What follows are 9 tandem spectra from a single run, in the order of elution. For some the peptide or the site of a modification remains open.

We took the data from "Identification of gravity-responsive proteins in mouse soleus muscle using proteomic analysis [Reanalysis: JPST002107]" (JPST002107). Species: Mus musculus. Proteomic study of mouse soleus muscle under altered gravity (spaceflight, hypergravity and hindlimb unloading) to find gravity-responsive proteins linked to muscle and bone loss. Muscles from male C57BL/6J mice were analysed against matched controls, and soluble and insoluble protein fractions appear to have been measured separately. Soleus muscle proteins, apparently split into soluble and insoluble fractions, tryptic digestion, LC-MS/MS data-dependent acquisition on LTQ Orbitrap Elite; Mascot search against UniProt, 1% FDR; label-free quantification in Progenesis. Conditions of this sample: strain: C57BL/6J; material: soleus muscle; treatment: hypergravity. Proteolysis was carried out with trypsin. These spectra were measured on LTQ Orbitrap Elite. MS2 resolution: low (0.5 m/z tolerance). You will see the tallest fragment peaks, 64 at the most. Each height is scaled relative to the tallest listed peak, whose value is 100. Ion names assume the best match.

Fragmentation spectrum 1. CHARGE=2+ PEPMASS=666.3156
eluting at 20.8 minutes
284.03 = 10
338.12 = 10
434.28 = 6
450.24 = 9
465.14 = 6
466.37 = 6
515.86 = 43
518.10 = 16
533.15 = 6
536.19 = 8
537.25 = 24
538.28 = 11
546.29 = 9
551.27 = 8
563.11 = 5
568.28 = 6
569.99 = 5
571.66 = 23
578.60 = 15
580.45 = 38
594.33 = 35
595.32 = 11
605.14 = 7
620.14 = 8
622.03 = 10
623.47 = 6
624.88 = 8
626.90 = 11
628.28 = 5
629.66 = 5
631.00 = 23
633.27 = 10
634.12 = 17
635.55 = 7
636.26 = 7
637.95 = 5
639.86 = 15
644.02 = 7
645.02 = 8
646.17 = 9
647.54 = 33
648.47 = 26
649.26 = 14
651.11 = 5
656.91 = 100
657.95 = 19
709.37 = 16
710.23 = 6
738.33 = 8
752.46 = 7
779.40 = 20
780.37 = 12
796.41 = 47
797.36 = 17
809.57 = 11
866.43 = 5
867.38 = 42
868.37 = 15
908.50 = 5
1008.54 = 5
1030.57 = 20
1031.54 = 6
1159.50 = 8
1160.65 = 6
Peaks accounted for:
ion	m/z
parent-H2O++	656.91
y6	796.41
y8++	515.86
y7	867.38
y9++	580.45
y4	594.33
y10++	631.00
y8	1030.57
y6-NH3	779.40
y6 M+1	797.36
y5	709.37
y7 M+1	868.37
y6-NH3 M+1	780.37
y4 M+1	595.32
y2	338.12
y9	1159.50
b5	536.19
b7	738.33
b4	465.14
y7++	434.28
y8 M+1	1031.54
y5 M+1	710.23
y9 M+1	1160.65
b8	866.43
Best candidate: ATEYASDQKYR
How sure: 99%
PTMs: none | Mass error: +1.0 ppm | Bonds covered: 9 of 10 | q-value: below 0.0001

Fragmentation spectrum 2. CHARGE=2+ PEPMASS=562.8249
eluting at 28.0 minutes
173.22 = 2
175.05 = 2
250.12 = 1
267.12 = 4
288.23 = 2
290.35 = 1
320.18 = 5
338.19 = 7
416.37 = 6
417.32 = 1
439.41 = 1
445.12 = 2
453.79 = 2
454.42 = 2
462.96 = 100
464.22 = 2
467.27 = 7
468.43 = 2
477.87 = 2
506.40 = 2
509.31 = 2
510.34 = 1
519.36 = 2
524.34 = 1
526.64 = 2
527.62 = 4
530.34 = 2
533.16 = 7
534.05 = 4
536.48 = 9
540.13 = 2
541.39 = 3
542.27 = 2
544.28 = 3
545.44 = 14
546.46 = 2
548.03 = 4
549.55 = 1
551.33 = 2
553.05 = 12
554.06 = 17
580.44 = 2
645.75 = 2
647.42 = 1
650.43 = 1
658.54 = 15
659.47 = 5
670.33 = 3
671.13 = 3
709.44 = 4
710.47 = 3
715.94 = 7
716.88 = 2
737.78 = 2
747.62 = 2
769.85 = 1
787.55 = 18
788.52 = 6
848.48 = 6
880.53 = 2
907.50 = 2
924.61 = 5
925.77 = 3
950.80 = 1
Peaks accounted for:
ion	m/z
y7++	462.96
y6	787.55
parent-H2O++	554.06
y5	658.54
y4	545.44
b3	338.19
b4	467.27
y3	416.37
y6 M+1	788.52
y5 M+1	659.47
b3-H2O	320.18
y7	924.61
b6	709.44
y7 M+1	925.77
b5	580.44
b4 M+1	468.43
y8++	519.36
y2	288.23
y4 M+1	546.46
y3 M+1	417.32
Best candidate: SIHELEKIR
How sure: 99%
PTMs: none | Mass error: +0.3 ppm | Bonds covered: 7 of 8 | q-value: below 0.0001

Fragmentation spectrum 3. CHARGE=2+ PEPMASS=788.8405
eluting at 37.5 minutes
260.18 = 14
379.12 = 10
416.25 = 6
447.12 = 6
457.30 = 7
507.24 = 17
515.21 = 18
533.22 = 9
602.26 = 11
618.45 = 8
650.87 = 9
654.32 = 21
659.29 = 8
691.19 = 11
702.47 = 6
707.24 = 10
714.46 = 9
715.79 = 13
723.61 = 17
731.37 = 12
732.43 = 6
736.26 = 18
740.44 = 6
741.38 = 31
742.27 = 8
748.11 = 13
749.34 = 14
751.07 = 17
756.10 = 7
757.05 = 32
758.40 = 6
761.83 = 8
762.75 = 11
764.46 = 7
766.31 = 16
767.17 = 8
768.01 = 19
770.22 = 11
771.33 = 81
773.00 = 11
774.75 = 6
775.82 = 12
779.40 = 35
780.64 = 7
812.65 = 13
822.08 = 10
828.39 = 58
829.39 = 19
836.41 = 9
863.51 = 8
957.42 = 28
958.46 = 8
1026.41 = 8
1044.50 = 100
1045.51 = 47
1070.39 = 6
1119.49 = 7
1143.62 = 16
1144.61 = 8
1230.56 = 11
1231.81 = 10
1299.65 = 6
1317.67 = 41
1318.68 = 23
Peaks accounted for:
ion	m/z
y9	1044.50
y7	828.39
y9 M+1	1045.51
y12	1317.67
parent-H2O++	779.40
y6	741.38
y8	957.42
y12 M+1	1318.68
y5	654.32
y7 M+1	829.39
b5-H2O	515.21
y13++	723.61
y4	507.24
y10	1143.62
b2	260.18
b7	749.34
b7-H2O	731.37
y11	1230.56
b6-H2O	602.26
y3	379.12
b8	836.41
y13-H2O++	714.46
b5	533.22
y10 M+1	1144.61
y6 M+1	742.27
y8 M+1	958.46
y12++	659.29
y9-H2O	1026.41
b10	1070.39
b4-H2O	416.25
y12-H2O	1299.65
Best candidate: MQSSVSESSFQM(ox)GR
How sure: 99%
PTMs: oxidation on M12 | Mass error: +0.4 ppm | Bonds covered: 11 of 13 | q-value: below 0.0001

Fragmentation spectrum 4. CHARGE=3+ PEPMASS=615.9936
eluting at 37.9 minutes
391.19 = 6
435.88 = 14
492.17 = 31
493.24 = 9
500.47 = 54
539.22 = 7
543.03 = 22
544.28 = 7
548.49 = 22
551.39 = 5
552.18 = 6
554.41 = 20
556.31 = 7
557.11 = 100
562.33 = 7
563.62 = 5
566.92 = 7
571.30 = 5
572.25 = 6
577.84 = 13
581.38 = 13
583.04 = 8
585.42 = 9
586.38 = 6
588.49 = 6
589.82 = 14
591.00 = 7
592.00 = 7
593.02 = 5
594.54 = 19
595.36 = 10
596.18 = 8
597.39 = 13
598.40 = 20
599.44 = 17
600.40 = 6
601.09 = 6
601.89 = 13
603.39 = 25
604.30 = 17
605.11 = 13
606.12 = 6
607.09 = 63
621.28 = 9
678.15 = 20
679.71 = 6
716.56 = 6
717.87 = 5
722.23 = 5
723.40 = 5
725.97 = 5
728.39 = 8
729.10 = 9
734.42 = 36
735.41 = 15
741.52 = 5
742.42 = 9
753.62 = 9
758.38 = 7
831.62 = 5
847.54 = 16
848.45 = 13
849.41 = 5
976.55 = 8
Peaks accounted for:
ion	m/z
b10++	557.11
b9++	500.47
y6	734.42
y7	847.54
y6 M+1	735.41
b5-H2O	581.38
b11++	621.28
Best candidate: KQLNDTLDAIKDSTQR
How sure: 80%

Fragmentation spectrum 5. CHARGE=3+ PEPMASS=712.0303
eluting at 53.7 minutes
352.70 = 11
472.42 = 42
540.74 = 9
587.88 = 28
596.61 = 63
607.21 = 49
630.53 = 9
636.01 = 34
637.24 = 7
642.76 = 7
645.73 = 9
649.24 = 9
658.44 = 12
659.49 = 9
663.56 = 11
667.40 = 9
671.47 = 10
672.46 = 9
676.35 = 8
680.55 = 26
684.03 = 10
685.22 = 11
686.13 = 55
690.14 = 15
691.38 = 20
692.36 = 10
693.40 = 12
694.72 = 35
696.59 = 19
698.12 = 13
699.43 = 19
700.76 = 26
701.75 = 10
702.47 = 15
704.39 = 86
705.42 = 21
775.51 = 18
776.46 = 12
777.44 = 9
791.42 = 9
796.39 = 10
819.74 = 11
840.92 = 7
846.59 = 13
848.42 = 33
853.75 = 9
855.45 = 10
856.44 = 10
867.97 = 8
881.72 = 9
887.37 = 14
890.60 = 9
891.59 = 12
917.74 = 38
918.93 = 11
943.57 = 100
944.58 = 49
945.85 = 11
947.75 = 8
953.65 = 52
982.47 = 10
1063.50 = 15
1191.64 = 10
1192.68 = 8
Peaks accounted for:
ion	m/z
y9	943.57
y6	704.39
b11++	596.61
y5	607.21
y9 M+1	944.58
y9++	472.42
y17++	917.74
b12-H2O++	636.01
b13++	680.55
y6 M+1	705.42
y7	775.51
b10	1063.50
y8	846.59
b6	658.44
y7 M+1	776.46
y6++	352.70
b11	1191.64
b13-H2O++	671.47
b17++	881.72
b11 M+1	1192.68
Best candidate: TAKPFLGSM(ox)NQPAAPFSPTR
How sure: 90%
PTMs: oxidation on M9 | Mass error: +0.6 ppm | Bonds covered: 9 of 19 | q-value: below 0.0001

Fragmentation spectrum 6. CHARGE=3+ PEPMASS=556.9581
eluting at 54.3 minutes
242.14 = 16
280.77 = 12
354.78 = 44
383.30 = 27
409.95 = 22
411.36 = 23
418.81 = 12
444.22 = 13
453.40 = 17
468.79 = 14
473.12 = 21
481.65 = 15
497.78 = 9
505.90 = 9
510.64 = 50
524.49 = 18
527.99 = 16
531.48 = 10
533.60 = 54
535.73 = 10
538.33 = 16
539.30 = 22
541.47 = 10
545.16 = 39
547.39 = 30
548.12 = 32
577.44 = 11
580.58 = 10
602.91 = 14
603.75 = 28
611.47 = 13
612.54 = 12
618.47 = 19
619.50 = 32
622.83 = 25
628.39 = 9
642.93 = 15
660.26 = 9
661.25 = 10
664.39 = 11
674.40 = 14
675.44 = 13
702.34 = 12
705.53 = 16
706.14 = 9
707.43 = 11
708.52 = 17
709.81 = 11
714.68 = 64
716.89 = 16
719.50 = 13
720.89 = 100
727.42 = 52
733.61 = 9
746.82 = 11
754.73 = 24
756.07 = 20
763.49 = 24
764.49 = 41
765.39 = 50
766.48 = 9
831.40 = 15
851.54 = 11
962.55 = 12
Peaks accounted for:
ion	m/z
y14++	714.68
y7	764.49
b12++	603.75
b8++	409.95
b9++	453.40
b2	242.14
b7	719.50
b10	962.55
b7-NH3 or b14-H2O++	702.34
y6	707.43
y8	851.54
Best candidate: LQPPGPEVSGFPSQTK
How sure: 90%
PTMs: none | Mass error: +0.4 ppm | Bonds covered: 6 of 15 | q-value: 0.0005

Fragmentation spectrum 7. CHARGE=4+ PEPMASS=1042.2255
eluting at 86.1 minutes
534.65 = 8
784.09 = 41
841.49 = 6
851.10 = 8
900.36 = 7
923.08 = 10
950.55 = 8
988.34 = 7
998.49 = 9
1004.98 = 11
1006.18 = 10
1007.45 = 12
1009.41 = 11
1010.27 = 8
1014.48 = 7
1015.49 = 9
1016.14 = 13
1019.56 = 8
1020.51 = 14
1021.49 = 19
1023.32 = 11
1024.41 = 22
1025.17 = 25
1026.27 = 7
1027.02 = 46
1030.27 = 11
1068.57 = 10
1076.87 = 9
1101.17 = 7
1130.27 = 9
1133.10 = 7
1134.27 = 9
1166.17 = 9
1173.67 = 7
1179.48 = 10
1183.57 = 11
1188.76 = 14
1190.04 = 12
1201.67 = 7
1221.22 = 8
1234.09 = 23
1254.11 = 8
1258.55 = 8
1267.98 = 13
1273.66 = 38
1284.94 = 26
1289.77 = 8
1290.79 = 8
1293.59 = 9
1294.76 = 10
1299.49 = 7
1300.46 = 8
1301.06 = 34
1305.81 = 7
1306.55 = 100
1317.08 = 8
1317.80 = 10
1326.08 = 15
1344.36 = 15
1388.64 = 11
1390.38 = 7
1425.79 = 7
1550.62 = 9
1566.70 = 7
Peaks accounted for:
ion	m/z
y14++	784.09
b23++	1301.06
y24++	1326.08
b10	1188.76
b12	1388.64
y10	1183.57
b21++	1179.48
b11	1317.80
y9	1068.57
b18++	1015.49
y18++	1019.56
y33+++	1254.11
y32+++	1221.22
b15++	851.10
y26+++	950.55
b11-H2O	1299.49
y14	1566.70
y15++	841.49
Best candidate: HLVGVC(cam)YTEEEAKALAEEVEVQDGPNDDGEM(ox)FMRPGK
How sure: 50%
Close rivals: HLVGVC(cam)YTEEEAKALAEEVEVQDGPNDDGEMFM(ox)RPGK - 40%
The doubt is over which residue is modified.

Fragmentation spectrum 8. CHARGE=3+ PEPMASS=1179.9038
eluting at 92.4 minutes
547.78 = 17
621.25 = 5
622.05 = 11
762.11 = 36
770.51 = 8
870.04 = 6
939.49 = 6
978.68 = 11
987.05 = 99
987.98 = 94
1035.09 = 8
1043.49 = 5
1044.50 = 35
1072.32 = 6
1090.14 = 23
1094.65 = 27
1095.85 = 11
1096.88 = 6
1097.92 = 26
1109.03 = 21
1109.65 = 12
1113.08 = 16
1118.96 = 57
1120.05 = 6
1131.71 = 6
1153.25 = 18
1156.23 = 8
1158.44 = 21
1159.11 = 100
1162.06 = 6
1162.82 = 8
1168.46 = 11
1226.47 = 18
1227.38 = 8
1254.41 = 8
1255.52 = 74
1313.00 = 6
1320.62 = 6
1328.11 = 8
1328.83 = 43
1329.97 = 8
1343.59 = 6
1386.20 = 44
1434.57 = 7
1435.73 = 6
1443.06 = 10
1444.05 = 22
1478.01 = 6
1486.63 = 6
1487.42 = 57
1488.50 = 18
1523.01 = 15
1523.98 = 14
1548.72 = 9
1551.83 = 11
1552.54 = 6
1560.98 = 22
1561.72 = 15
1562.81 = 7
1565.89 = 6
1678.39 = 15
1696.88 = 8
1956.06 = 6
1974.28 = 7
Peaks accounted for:
ion	m/z
y19++	987.05
y31+++	1118.96
y15++	762.11
y11	1094.65
y21++	1109.03
y23++	1226.47
y11++	547.78
y15	1523.01
y15 M+1	1523.98
y11 M+1	1095.85
y27++	1443.06
y25++	1328.11
y8	770.51
y19-NH3	1956.06
y17++	870.04
y28++	1486.63
b14	1565.89
y20++	1043.49
y12++	621.25
Best candidate: ALSM(ox)FSDDFGSFMLPHSEPLAFPARPGGQGNIK
How sure: 90%
PTMs: oxidation on M4 | Mass error: +1.1 ppm | Bonds covered: 13 of 32 | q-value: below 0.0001

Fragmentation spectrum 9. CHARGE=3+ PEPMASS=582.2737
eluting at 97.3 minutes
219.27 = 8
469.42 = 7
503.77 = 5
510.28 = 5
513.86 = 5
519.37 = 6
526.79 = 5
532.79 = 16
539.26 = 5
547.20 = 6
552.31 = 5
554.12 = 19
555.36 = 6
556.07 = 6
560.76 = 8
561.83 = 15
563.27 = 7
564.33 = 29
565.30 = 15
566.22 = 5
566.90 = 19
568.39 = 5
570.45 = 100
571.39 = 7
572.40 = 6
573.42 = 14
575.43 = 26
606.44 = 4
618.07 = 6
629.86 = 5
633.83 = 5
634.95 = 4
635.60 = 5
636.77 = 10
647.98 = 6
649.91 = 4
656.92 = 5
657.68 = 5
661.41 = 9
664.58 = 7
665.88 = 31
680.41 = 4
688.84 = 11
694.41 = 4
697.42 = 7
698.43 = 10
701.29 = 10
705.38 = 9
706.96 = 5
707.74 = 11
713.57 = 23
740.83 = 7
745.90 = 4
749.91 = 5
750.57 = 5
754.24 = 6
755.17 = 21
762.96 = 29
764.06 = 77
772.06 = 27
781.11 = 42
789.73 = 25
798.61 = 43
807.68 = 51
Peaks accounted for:
ion	m/z
b14++	764.06
b15++	807.68
b15-H2O++	798.61
y14++	781.11
y14-H2O++	772.06
b13++	713.57
y2	219.27
b12++	647.98
Best candidate: AISDELDHALNDMTSI
How sure: 90%
PTMs: none | Mass error: +0.4 ppm | Bonds covered: 5 of 15 | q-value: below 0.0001